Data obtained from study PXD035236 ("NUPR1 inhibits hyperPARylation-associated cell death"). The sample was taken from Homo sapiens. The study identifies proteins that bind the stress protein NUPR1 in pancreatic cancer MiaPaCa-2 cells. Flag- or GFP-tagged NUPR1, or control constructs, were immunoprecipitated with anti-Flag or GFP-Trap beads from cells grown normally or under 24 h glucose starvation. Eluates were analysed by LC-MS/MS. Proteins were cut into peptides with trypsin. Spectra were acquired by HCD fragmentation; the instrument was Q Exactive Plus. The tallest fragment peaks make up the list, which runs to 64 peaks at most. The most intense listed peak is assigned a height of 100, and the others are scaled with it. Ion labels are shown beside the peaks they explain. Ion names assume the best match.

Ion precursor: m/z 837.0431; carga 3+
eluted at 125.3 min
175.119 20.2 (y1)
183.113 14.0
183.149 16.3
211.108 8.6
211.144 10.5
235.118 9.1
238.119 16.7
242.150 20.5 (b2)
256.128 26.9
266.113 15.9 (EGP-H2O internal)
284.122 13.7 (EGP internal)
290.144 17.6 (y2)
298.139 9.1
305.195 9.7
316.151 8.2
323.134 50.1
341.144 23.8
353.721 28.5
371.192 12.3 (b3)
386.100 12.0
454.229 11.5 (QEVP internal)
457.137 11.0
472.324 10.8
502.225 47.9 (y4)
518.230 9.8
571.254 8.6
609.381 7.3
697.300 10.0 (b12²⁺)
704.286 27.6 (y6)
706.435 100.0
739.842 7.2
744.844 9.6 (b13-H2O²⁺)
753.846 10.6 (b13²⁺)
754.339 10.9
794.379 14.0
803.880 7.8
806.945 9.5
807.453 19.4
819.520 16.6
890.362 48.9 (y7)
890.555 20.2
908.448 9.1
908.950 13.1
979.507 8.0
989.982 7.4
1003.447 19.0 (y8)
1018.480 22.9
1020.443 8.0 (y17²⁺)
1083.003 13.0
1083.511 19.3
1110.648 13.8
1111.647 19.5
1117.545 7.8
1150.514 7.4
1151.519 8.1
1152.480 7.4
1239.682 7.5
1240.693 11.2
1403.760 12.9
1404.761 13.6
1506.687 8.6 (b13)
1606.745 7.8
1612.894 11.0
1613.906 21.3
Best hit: LQEVPHEGPMC[Carbamidomethyl]DLLWSDPDDR
Reliability: high, 99%
Other possibilities: n/a
Modified residues: carbamidomethylation on C11 | Intensity explained: 29% | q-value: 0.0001 | Precursor neutral mass: 2508.107 Da | Residues whose order the peaks leave open: L1-Q2, P5-D12, S16-D17, P18-D19